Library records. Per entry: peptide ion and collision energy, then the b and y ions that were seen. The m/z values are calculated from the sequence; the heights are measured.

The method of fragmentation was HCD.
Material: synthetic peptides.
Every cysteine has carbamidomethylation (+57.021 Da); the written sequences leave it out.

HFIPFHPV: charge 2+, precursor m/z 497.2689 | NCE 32
215.139	100	y2
285.135	46	b2
352.198	9	y3
390.203	11	b6(2+)
398.219	32	b3
438.729	1	b7(2+)
495.271	13	b4
499.266	2	y4
596.319	16	y5
642.340	24	b5
709.403	13	y6
779.399	15	b6
856.472	6	y7

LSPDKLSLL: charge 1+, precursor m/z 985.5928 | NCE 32
201.123	3	b2
413.203	5	b4
541.298	43	b5
573.397	15	y5
654.382	100	b6
741.414	39	b7
785.477	43	y7
854.498	37	b8
872.509	13	y8

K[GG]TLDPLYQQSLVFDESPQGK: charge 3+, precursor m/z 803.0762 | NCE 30
204.134	10	y2
332.193	4	y3
344.193	2	b2
429.246	58	y4
457.277	4	b3
473.256	7	b7(2+)
516.278	27	y5
537.285	7	b8(2+)
572.304	22	b4
601.314	9	b9(2+)
644.830	14	b10(2+)
645.320	24	y6
669.357	6	b5
701.372	4	b11(2+)
760.347	37	y7
782.441	59	b6
907.416	100	y8
945.504	40	b7
1006.484	55	y9
1073.563	17	b8
1119.568	15	y10
1201.621	2	b9
1206.600	20	y11
1288.653	4	b10
1334.659	6	y12

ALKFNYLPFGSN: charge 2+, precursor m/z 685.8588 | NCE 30
133.061	29	y1
185.128	9	b2
220.093	14	y2
277.114	11	y3
313.223	2	b3
424.183	6	y4
425.745	2	b7(2+)
460.292	4	b4
474.271	4	b8(2+)
521.235	100	y5
574.335	6	b5
634.320	15	y6
737.398	14	b6
850.482	33	b7
947.535	2	b8
1094.603	6	b9
1151.625	4	b10
1186.589	3	y10
1238.657	2	b11

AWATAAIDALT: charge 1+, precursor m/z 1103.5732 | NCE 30
258.124	43	b2
329.161	33	b3
430.208	35	b4
501.246	65	b5
572.283	100	b6
685.367	40	b7
800.394	28	b8
871.431	34	b9

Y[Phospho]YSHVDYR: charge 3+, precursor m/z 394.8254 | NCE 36
175.119	25	y1
338.182	100	y2
345.172	15	y5(2+)
388.688	4	y6(2+)
407.100	3	b2
453.209	18	y3
494.132	2	b3
552.278	17	y4
689.337	5	y5
776.369	1	y6

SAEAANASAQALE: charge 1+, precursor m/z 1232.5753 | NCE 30
159.076	23	b2
261.145	18	y2
288.119	26	b3
359.156	30	b4
430.193	52	b5
544.236	40	b6
615.273	100	b7
773.342	30	b9
901.401	22	b10
972.438	42	b11

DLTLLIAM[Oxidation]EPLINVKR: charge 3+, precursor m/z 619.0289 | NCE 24
175.119	1	y1
229.118	22	b2
330.166	23	b3
420.277	5	y7(2+)
443.250	14	b4
484.798	2	y8(2+)
516.325	3	y4
556.334	14	b5
558.316	14	y9(2+)
593.834	58	y10(2+)
629.409	1	y5
650.376	93	y11(2+)
669.418	4	b6
706.918	100	y12(2+)
740.455	1	b7
763.460	51	y13(2+)
813.984	83	y14(2+)
839.546	10	y7
968.589	3	y8
1115.624	2	y9
1186.661	2	y10

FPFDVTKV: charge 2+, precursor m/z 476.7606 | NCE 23
118.086	5	y1
245.128	18	b2
246.181	5	y2
347.229	4	y3
354.700	6	y6(2+)
392.197	3	b3
403.226	100	y7(2+)
418.221	4	b7(2+)
446.297	6	y4
507.224	4	b4
561.324	9	y5
606.292	4	b5
707.340	10	b6
708.393	37	y6
805.445	23	y7
835.435	6	b7

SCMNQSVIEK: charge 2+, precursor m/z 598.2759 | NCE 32
147.113	30	y1
248.070	100	b2
276.155	29	y2
379.110	6	b3
389.239	35	y3
488.308	10	y4
493.153	5	b4
554.760	7	y9(2+)
575.340	29	y5
703.398	17	y6
817.441	63	y7
948.482	86	y8

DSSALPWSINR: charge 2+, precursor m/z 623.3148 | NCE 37
175.119	7	y1
203.066	7	b2
289.162	3	y2
290.098	6	b3
361.135	9	b4
386.709	9	y6(2+)
402.246	3	y3
474.219	2	b5
489.278	11	y4
675.357	10	y5
772.410	100	y6
885.494	9	y7
956.531	4	y8
1043.563	2	y9

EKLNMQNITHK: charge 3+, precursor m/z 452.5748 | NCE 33
142.589	4	y2(2+)
147.113	58	y1
243.140	5	b4(2+)
249.655	5	y4(2+)
258.145	14	b2
284.172	72	y2
371.229	13	b3
385.219	100	y3
436.226	7	y7(2+)
485.272	17	b4
498.303	36	y4
549.790	4	y9(2+)
605.306	12	b10(2+)
612.346	77	y5
613.837	8	y10(2+)
616.312	15	b5
740.405	20	y6
858.414	6	b7
871.445	8	y7
985.488	4	y8

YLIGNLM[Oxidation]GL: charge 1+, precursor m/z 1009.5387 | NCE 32
189.123	2	y2
277.155	78	b2
336.159	100	y3
390.239	17	b3
447.260	10	b4
449.243	34	y4
561.303	38	b5
563.286	7	y5
620.307	13	y6
674.387	36	b6
733.391	23	y7
821.423	5	b7
846.475	3	y8
878.444	2	b8